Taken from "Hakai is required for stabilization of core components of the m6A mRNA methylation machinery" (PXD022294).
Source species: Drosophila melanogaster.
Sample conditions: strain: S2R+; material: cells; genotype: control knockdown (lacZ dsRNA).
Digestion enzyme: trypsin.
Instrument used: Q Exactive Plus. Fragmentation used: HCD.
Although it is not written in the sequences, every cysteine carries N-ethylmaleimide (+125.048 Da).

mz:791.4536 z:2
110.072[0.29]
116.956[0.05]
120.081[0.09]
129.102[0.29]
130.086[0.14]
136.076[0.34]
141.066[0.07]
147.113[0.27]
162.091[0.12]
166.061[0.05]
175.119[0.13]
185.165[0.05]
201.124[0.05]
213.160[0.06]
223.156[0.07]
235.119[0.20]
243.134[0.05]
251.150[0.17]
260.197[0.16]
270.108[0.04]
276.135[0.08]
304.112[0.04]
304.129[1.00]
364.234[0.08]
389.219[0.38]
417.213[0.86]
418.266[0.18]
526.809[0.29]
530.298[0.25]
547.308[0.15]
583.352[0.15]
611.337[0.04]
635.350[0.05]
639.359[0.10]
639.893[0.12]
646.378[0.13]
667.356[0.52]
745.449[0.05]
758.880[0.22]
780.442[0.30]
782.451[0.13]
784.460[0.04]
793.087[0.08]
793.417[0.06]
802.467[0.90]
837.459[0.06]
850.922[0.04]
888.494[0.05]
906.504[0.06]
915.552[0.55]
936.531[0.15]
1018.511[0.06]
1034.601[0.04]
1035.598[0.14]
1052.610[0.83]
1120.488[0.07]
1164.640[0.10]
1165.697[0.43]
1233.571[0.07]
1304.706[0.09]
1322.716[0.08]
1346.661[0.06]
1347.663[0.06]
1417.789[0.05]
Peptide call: [Delta:H(2)C(2)]-GGYILHIGVVEGTLK, probability 85%
Modifications: an acetaldehyde adduct on the N-terminus
Mass error: +0.0 ppm
Intensity explained: 85%
Bond coverage: 13 of 14
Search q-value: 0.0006
Precursor neutral mass: 1580.893 Da
Order not shown by the fragments: G1-G2
Identified fragments:
110.072[0.29] (immonium H)
116.956[0.05] (?)
120.081[0.09] (?)
129.102[0.29] (y1-H2O)
130.086[0.14] (y1-NH3)
136.076[0.34] (immonium Y)
141.066[0.07] (b2)
147.113[0.27] (y1)
162.091[0.12] (?)
166.061[0.05] (?)
175.119[0.13] (?)
185.165[0.05] (?)
201.124[0.05] (?)
213.160[0.06] (?)
223.156[0.07] (int. LH-CO)
235.119[0.20] (?)
243.134[0.05] (?)
251.150[0.17] (int. LH)
260.197[0.16] (y2)
270.108[0.04] (?)
276.135[0.08] (a3)
304.112[0.04] (?)
304.129[1.00] (b3)
364.234[0.08] (int. ILH)
389.219[0.38] (a4)
417.213[0.86] (b4)
418.266[0.18] (y4)
526.809[0.29] (y10++)
530.298[0.25] (b5)
547.308[0.15] (y5)
583.352[0.15] (y11++)
611.337[0.04] (b12++)
635.350[0.05] (?)
639.359[0.10] (a6)
639.893[0.12] (y12++)
646.378[0.13] (y6)
667.356[0.52] (b6)
745.449[0.05] (y7)
758.880[0.22] (?)
780.442[0.30] (b7)
782.451[0.13] (precursor-H2O++)
784.460[0.04] (y8-H2O)
793.087[0.08] (?)
793.417[0.06] (?)
802.467[0.90] (y8)
837.459[0.06] (b8)
850.922[0.04] (?)
888.494[0.05] (?)
906.504[0.06] (?)
915.552[0.55] (y9)
936.531[0.15] (b9)
1018.511[0.06] (?)
1034.601[0.04] (y10-H2O)
1035.598[0.14] (b10)
1052.610[0.83] (y10)
1120.488[0.07] (?)
1164.640[0.10] (b11)
1165.697[0.43] (y11)
1233.571[0.07] (?)
1304.706[0.09] (b13-H2O)
1322.716[0.08] (b13)
1346.661[0.06] (?)
1347.663[0.06] (?)
1417.789[0.05] (b14-H2O)